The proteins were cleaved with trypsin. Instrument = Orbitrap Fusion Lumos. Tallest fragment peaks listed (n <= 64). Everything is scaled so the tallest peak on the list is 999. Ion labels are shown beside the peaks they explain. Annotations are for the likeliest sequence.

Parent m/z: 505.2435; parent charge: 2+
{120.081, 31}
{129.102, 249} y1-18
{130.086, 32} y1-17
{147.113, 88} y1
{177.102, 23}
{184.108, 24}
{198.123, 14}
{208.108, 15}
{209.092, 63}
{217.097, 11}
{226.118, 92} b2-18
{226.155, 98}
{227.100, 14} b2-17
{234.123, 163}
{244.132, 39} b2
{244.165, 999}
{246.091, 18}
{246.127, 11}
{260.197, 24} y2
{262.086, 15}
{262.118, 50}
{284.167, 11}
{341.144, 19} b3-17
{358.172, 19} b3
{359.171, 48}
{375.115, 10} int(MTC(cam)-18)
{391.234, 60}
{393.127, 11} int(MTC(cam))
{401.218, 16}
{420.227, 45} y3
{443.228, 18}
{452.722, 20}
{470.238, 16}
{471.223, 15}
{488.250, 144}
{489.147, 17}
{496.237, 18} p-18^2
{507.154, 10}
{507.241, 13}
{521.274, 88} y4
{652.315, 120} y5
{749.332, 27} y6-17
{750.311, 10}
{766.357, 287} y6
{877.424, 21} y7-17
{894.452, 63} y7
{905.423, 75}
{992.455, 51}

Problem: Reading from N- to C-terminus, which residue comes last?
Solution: The residue is lysine (K).

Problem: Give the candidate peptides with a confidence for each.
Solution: DKNMTC(cam)IK
Reliability: almost certain

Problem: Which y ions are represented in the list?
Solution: y1, y2, y3, y4, y5, y6 and y7.

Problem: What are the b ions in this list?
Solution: b2 and b3.